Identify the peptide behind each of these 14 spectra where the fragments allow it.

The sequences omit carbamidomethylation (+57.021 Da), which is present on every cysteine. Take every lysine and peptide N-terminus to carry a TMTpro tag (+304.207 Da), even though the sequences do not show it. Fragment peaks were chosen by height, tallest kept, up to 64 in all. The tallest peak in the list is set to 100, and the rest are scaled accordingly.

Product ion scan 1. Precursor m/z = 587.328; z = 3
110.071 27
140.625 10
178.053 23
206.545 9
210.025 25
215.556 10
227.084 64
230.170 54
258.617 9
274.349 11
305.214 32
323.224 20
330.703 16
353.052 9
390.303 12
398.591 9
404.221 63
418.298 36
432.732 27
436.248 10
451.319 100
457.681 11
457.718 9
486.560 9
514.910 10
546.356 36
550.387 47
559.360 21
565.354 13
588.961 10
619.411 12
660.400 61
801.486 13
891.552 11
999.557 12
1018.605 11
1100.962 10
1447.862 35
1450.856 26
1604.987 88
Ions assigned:
451.319,y1+
660.400,b3+
550.387,y2+
546.356,b2+
418.298,b1+
305.214,whole tag
999.557,b7-CH4SO+
390.303,a1+
Putative peptide: LQNM(ox)GAQM(ox)VK
Estimated probability: 0.99
Modified residues: oxidation on M4 and oxidation on M8
Calculated mass: 1758.9618 Da

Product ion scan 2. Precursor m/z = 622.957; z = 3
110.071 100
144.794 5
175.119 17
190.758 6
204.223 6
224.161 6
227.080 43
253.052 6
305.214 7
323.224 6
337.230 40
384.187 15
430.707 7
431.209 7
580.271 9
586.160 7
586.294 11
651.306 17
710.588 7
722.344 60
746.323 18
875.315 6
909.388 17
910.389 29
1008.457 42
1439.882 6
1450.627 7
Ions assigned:
110.071,Imm-H
722.344,b4+
1008.457,y8+
746.323,y6+
651.306,b3+
909.388,y7+
175.119,y1+
384.187,y3-NH3+
586.294,y5+
580.271,b2+
305.214,whole tag
Putative peptide: DCAAHVYCGQPER
Estimated probability: 0.99
Modified residues: only the fixed ones
Calculated mass: 1865.8473 Da

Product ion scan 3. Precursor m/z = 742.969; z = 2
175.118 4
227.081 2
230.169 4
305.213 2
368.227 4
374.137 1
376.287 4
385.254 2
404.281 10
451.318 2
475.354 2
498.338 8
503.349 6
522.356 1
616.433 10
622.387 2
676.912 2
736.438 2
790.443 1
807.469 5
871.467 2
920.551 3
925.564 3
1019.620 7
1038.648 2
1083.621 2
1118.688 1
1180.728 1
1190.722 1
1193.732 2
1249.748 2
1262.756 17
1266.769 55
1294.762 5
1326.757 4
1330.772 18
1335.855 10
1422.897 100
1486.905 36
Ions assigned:
404.281,b1+
376.287,a1+
305.213,whole tag
622.387,b3+
451.318,y1+
522.356,y2+
Putative peptide: VAFLVEAK
Estimated probability: 0.90
Modified residues: only the fixed ones
Calculated mass: 1483.9259 Da

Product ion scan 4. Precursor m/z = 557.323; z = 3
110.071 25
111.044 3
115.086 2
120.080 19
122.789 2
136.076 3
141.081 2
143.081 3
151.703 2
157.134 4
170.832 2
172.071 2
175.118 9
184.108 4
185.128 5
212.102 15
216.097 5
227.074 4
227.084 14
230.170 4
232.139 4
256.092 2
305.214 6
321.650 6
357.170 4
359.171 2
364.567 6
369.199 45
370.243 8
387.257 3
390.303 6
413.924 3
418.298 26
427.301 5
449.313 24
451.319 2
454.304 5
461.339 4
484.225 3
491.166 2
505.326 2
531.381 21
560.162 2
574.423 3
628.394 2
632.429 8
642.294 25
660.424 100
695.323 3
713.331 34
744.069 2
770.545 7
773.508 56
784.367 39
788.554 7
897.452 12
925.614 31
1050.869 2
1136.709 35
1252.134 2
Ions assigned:
660.424,b3+
773.508,b4+
369.199,y3+
784.367,y8+
713.331,y7+
418.298,b1+
642.294,y6+
110.071,Imm-H
531.381,b2+
897.452,y9+
175.118,y1+
632.429,a3+
390.303,a1+
305.214,whole tag
321.650,y6++
185.128,internal LA
157.134,internal LA-CO
232.139,y2+
357.170,y7++
484.225,y4+
143.081,internal AA
695.323,y7-H2O+
115.086,internal AA-CO
Putative peptide: ILEILAAGTDHGR
Estimated probability: 0.99
Modified residues: only the fixed ones
Calculated mass: 1668.9484 Da

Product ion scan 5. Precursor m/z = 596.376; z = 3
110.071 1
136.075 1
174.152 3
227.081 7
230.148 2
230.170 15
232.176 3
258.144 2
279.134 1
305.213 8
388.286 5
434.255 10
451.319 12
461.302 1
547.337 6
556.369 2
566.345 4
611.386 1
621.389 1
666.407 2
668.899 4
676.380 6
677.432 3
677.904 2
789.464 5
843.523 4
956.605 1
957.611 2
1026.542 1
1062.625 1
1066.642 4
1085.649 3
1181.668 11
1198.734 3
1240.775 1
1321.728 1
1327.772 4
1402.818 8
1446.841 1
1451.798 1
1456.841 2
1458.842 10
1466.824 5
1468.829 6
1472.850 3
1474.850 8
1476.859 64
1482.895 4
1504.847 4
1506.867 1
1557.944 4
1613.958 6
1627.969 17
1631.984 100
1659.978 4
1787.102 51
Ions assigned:
1787.102,precursor+
451.319,y1+
434.255,b1+
305.213,whole tag
547.337,b2+
676.380,b3+
789.464,b4+
566.345,y2+
668.899,b6++
677.432,y6++
556.369,y4++
1240.775,y5+
611.386,b5++
Putative peptide: EIELKDK
Estimated probability: 0.75
Alternative assignments: EIEIKDK (0.15)

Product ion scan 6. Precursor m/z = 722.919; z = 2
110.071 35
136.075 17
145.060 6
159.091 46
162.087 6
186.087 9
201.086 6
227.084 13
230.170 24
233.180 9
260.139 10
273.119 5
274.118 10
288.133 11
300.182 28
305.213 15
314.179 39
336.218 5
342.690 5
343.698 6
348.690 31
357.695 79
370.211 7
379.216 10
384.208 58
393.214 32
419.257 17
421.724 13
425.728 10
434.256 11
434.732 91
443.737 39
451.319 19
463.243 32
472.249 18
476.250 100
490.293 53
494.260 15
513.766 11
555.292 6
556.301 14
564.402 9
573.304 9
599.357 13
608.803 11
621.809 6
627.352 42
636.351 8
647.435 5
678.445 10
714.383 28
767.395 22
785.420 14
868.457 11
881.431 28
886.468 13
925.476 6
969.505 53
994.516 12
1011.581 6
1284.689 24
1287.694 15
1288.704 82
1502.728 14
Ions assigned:
881.431,b5+
767.395,b4+
451.319,y1+
305.213,whole tag
994.516,b6+
434.256,b1+
678.445,y3+
564.402,y2+
636.351,b3+
1011.581,y6+
Putative peptide: ETTMNIK
Estimated probability: 0.90
Modified residues: only the fixed ones
Calculated mass: 1443.8252 Da

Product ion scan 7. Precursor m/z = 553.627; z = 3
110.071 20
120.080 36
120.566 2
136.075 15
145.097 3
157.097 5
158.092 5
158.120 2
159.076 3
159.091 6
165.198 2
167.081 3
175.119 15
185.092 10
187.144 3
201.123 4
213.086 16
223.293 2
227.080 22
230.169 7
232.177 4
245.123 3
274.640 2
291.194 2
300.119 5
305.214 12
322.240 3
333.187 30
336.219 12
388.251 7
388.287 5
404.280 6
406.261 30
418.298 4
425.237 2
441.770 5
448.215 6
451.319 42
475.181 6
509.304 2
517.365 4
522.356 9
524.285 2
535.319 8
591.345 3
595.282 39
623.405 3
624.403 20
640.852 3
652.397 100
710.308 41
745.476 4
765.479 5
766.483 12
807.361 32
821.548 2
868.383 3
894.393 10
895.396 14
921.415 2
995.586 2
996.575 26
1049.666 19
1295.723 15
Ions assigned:
652.397,b3+
710.308,y6+
595.282,y5+
120.080,Imm-F
807.361,y7+
406.261,b1+
333.187,y3+
624.403,a3+
213.086,internal PD
175.119,y1+
305.214,whole tag
185.092,internal SP
894.393,y8+
535.319,b2-H2O+
475.181,internal PDFD
448.215,y4+
157.097,internal SP-CO
158.092,y1-NH3+
300.119,internal SPD
765.479,b4+
201.123,internal LS
159.076,internal AS
167.081,internal SP-H2O
245.123,y2-NH3+
Putative peptide: TFVLSPDFDASR
Estimated probability: 0.99
Modified residues: only the fixed ones
Calculated mass: 1657.8636 Da

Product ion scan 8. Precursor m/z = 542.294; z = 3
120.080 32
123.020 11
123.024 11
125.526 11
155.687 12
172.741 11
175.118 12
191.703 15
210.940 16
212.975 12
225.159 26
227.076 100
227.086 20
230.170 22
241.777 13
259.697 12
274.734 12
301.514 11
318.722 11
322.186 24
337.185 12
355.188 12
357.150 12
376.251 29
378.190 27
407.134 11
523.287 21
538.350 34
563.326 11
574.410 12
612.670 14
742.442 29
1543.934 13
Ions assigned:
538.350,y2+
120.080,Imm-F
742.442,y4+
376.251,b1+
523.287,b2+
Putative peptide: AM(ox)MTQGFSK
Estimated probability: 0.95
Modified residues: oxidation on M2
Calculated mass: 1623.8610 Da

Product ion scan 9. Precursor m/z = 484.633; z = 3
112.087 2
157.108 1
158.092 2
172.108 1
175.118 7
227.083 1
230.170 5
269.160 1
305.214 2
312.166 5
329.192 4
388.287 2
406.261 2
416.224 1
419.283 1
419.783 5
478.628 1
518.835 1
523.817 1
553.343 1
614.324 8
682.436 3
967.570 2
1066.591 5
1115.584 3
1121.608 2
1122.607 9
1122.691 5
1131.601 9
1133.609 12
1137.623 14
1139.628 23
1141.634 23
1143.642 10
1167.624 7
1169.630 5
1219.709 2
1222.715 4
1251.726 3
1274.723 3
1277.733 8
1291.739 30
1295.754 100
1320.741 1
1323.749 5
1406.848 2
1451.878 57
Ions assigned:
1451.878,precursor+
614.324,y6+
175.118,y1+
312.166,y3-NH3+
419.783,b2++
329.192,y3+
406.261,b1+
112.087,Imm-R-NH3
158.092,y1-NH3+
305.214,whole tag
416.224,y4+
518.835,b4++
523.817,y7++
478.628,precursor-H2O+++
157.108,y1-H2O+
553.343,b5-H2O++
Putative peptide: TKPTSPGR
Estimated probability: 0.90
Modified residues: only the fixed ones
Calculated mass: 1450.8753 Da

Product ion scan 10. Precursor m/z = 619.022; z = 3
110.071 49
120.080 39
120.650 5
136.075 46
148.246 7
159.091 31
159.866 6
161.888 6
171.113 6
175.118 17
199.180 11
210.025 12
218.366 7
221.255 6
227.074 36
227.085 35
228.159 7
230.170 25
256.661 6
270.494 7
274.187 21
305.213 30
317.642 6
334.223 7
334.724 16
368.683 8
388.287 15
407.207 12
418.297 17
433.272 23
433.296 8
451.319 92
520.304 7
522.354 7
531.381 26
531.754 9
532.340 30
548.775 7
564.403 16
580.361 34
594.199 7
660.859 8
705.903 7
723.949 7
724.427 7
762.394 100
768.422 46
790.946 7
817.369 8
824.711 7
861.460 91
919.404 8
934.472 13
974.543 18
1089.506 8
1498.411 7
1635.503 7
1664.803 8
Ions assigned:
762.394,b4+
451.319,y1+
861.460,b5+
768.422,y4+
580.361,y2+
532.340,b2+
305.213,whole tag
433.272,b1+
974.543,b6+
Putative peptide: QVDDVLLGMEK
Estimated probability: 0.99
Modified residues: only the fixed ones
Calculated mass: 1854.0418 Da

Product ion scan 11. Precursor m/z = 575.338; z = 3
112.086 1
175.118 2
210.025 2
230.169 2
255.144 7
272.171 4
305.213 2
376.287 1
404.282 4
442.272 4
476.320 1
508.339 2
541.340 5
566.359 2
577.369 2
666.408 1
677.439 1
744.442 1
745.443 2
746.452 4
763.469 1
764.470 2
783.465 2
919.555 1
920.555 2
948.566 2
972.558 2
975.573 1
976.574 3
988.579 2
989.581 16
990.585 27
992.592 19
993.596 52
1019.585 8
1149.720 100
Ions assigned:
541.340,b2+
442.272,b1+
783.465,b4+
305.213,whole tag
508.339,y2+
666.408,y4+
Putative peptide: HVLEFGAGTGK
Estimated probability: 0.90
Modified residues: only the fixed ones
Calculated mass: 1722.9914 Da

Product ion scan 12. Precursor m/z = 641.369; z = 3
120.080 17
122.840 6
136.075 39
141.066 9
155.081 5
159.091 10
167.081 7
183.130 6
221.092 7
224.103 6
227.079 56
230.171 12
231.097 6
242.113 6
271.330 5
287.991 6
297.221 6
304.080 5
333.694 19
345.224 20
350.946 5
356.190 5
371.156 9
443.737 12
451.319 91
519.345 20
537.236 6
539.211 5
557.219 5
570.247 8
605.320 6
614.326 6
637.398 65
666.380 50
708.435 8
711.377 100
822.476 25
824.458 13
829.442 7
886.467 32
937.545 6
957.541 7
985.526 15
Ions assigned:
711.377,y7+
666.380,b3+
136.075,Imm-Y
886.467,b5+
519.345,b2+
345.224,y3+
985.526,b6+
824.458,y8+
957.541,a6+
221.092,internal YG
829.442,b4+
614.326,y6+
937.545,y9+
356.190,y7++
155.081,internal PG
Putative peptide: TLM(ox)YGVLLPGPDIGR
Estimated probability: 0.90
Modified residues: oxidation on M3
Calculated mass: 1921.0668 Da

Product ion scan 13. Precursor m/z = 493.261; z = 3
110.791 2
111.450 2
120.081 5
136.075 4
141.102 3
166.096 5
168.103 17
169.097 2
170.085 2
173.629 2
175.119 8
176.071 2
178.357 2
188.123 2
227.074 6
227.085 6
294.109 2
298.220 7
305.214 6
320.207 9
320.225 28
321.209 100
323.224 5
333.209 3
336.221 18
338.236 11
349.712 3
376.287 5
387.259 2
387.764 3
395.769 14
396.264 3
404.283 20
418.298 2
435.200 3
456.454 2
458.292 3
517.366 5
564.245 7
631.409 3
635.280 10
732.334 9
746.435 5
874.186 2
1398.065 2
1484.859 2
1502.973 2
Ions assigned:
404.283,b1+
635.280,y5+
732.334,y6+
175.119,y1+
564.245,y4+
305.214,whole tag
517.366,b2+
376.287,a1+
746.435,b4+
435.200,y3+
631.409,b3+
Putative peptide: VINDPAEMER
Estimated probability: 0.99
Modified residues: only the fixed ones
Calculated mass: 1476.7567 Da

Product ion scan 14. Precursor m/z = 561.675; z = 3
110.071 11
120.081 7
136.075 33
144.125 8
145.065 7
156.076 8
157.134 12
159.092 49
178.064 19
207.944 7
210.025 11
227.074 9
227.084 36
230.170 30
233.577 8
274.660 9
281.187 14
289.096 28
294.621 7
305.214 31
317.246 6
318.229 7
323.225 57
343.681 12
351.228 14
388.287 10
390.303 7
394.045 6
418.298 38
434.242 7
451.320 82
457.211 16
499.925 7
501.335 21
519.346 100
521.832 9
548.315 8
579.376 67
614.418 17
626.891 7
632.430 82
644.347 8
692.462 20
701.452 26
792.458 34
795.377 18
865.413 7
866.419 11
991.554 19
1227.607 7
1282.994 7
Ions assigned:
519.346,b2+
451.320,y1+
632.430,b3+
579.376,y2+
418.298,b1+
792.458,b4+
305.214,whole tag
289.096,internal CQ
501.335,b2-H2O+
692.462,y3+
991.554,b6+
614.418,b3-H2O+
390.303,a1+
Putative peptide: LTICQAIQK
Estimated probability: 0.99
Modified residues: only the fixed ones
Calculated mass: 1682.0046 Da

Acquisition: Proteins were digested with trypsin. Acquisition instrument: Orbitrap Exploris 480. Peaks come from MaxQuant's processed lists, in which most multiply charged fragments are given as 1+.